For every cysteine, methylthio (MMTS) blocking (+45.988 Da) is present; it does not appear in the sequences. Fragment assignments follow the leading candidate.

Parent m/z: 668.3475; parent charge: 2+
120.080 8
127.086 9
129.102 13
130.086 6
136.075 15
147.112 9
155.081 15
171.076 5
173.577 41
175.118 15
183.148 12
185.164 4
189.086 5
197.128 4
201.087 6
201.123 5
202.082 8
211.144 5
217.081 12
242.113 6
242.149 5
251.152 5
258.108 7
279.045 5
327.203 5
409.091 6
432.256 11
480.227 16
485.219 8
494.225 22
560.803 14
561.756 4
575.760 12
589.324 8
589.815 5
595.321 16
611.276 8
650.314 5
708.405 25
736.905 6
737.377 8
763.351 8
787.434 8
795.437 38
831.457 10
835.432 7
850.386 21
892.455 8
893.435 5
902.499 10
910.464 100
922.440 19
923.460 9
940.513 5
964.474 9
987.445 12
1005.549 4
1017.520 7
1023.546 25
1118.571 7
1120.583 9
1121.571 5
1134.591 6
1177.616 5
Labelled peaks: 175.118 -> y1; 432.256 -> y4; 595.321 -> y5; 708.405 -> y6; 795.437 -> y7; 910.464 -> y8; 1023.546 -> y9; 560.803 -> y10++; 1177.616 -> y11; 892.455 -> y8-H2O; 893.435 -> y8-NH3; 1005.549 -> y9-H2O; 127.086 -> internal GP-CO; 155.081 -> internal GP; 183.148 -> internal PL-CO; 201.123 -> internal SL; 211.144 -> internal PL; 242.113 -> internal SGP; 136.075 -> immonium Y
Ranked matches:
1. ASGPLN(deam)SLYGTVR (near certain)
Molecular formula: C58H94N16O20
Calculated monoisotopic mass: 1334.6830 Da
Explained intensity: 45%
Bond coverage: 9 of 12
Protein match: Prominin-2 (Prom2, Q3UUY6)
Residues: 56-68

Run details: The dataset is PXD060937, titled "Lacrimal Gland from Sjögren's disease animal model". Sample from Mus musculus. For digestion, trypsin was used. Acquired on Orbitrap Fusion ETD with HCD.